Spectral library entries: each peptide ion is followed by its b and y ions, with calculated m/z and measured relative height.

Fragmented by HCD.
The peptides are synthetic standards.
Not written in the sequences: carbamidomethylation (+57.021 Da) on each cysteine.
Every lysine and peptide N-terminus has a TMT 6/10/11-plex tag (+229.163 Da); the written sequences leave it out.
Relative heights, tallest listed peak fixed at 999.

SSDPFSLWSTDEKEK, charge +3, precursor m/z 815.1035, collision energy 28
317.202  60 [b1]
376.276  140 [y1]
404.234  50 [b2]
431.792  100 [y3++]
496.313  390 [y4++]
505.318  60 [y2]
519.261  999 [b3]
553.827  40 [y5++]
604.350  70 [y6++]
616.314  30 [b4]
647.866  100 [y7++]
740.906  140 [y8++]
763.382  80 [b5]
797.448  60 [y9++]
840.964  70 [y10++]
850.414  130 [b6]
862.576  40 [y3]
914.498  20 [y11++]
963.025  649 [y12++]
969.996  30 [b13++]
991.619  80 [y4]
1020.538  50 [y13++]
1034.517  60 [b14++]
1064.054  30 [y14++]
1106.646  60 [y5]
1149.578  50 [b8]
1207.693  70 [y6]
1236.610  30 [b9]
1294.725  160 [y7]
1337.657  10 [b10]
1452.684  100 [b11]
1480.805  90 [y8]
1581.727  20 [b12]
1593.889  20 [y9]
1680.921  10 [y10]

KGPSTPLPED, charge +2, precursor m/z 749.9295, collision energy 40
134.045  20 [y1]
263.087  160 [y2]
360.140  999 [y3]
465.295  979 [b5++]
473.224  30 [y4]
513.821  80 [b6++]
570.277  20 [y5]
570.363  350 [b7++]
587.428  360 [b1]
644.450  180 [b2]
683.411  20 [b9++]
828.534  120 [b4]
929.582  260 [b5]
1139.719  120 [b7]

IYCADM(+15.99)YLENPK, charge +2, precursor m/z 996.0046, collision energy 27
343.254  410 [b1]
376.276  80 [y1]
473.328  999 [y2]
506.318  200 [b2]
587.371  400 [y3]
666.348  110 [b3]
716.414  150 [y4]
737.385  90 [b4]
824.881  40 [y11++]
829.498  110 [y5]
852.412  390 [b5]
992.561  70 [y6]
999.448  70 [b6]
1139.597  130 [y7]
1162.511  60 [b7]
1254.624  30 [y8]
1275.595  50 [b8]
1325.661  30 [y9]
1404.638  100 [b9]
1485.692  40 [y10]
1518.681  120 [b10]
1648.755  40 [y11]

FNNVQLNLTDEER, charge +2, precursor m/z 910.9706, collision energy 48
175.119  879 [y1]
304.162  380 [y2]
377.239  500 [b1]
433.204  240 [y3]
491.282  609 [b2]
548.231  30 [y4]
605.324  999 [b3]
649.279  20 [y5]
704.393  260 [b4]
762.363  20 [y6]
832.451  150 [b5]
876.406  10 [y7]

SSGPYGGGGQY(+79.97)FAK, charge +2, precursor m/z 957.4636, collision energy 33
317.202  519 [b1]
376.276  869 [y1]
404.234  480 [b2]
447.313  420 [y2]
461.256  569 [b3]
558.308  50 [b4]
594.381  280 [y3]
721.372  340 [b5]
727.339  70 [y11++]
755.850  50 [y12++]
778.393  230 [b6]
799.366  30 [y13++]
835.415  210 [b7]
837.411  140 [y4]
892.436  180 [b8]
949.458  999 [b9]
1022.491  130 [y6]
1077.516  140 [b10]
1079.512  170 [y7]
1136.534  170 [y8]
1193.555  280 [y9]
1320.546  80 [b11]
1356.619  50 [y10]
1453.672  80 [y11]
1467.614  40 [b12]
1510.693  90 [y12]
1538.651  100 [b13]
1597.725  60 [y13]

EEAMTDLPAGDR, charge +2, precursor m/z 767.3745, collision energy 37
175.119  460 [y1]
290.146  20 [y2]
347.167  30 [y3]
359.213  210 [b1]
418.204  20 [y4]
488.255  260 [b2]
515.257  200 [y5]
559.292  240 [b3]
628.341  999 [y6]
690.333  160 [b4]
743.368  50 [y7]
791.381  60 [b5]
844.416  50 [y8]
906.408  899 [b6]
975.456  60 [y9]
1019.492  170 [b7]
1046.494  120 [y10]
1175.536  100 [y11]
1187.582  10 [b9]
1359.630  60 [b11]

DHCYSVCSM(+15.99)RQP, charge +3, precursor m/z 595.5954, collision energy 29
116.071  169 [y1]
241.632  91 [b2++]
321.647  908 [b3++]
345.197  104 [b1]
397.668  143 [y6++]
400.230  104 [y3]
403.179  558 [b4++]
446.695  999 [b5++]
447.202  584 [y7++]
482.256  532 [b2]
496.229  156 [b6++]
547.266  65 [y4]
576.244  169 [b7++]
634.298  389 [y5]
642.287  260 [b3]
771.328  78 [b10++]
794.328  765 [y6]
835.358  195 [b11++]
892.382  117 [b5]
893.397  272 [y7]
980.429  324 [y8]
991.451  117 [b6]
1143.492  65 [y9]

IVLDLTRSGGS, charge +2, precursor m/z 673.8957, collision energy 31
106.050  20 [y1]
163.071  50 [y2]
220.093  20 [y3]
307.125  70 [y4]
343.254  839 [b1]
442.323  380 [b2]
463.226  40 [y5]
520.837  340 [b7++]
555.407  190 [b3]
564.274  50 [y6]
564.353  80 [b8++]
592.864  50 [b9++]
621.374  160 [b10++]
670.434  999 [b4]
677.358  999 [y7]
783.518  130 [b5]
792.385  130 [y8]
884.565  70 [b6]
905.469  180 [y9]
1004.537  380 [y10]

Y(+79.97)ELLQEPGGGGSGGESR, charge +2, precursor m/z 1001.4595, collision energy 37
175.119  190 [y1]
262.151  400 [y2]
391.194  20 [y3]
448.215  60 [y4]
473.200  270 [b1]
505.237  80 [y5]
592.269  60 [y6]
602.242  519 [b2]
649.290  60 [y7]
706.311  70 [y8]
715.327  460 [b3]
763.333  70 [y9]
820.354  70 [y10]
828.411  360 [b4]
917.407  999 [y11]
956.469  340 [b5]
1046.450  180 [y12]
1085.512  290 [b6]
1174.508  150 [y13]
1239.586  10 [b8]
1287.592  120 [y14]
1296.607  10 [b9]
1400.676  80 [y15]
1410.650  10 [b11]
1529.719  60 [y16]
1740.768  10 [b15]
1827.800  10 [b16]

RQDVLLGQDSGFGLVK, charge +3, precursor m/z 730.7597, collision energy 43
193.639  20 [b1++]
257.669  20 [b2++]
315.182  999 [b3++]
364.716  190 [b4++]
376.276  490 [y1]
386.271  60 [b1]
421.258  180 [b5++]
475.344  270 [y2]
477.800  70 [b6++]
506.311  50 [b7++]
514.330  10 [b2]
570.340  40 [b8++]
588.428  50 [y3]
627.854  130 [b9++]
629.357  150 [b3]
645.450  150 [y4]
671.370  20 [b10++]
699.881  20 [b11++]
728.425  60 [b4]
792.518  20 [y5]
841.509  50 [b5]
849.540  30 [y6]
936.572  20 [y7]
954.593  20 [b6]
1011.615  20 [b7]
1051.599  10 [y8]
1254.700  10 [b9]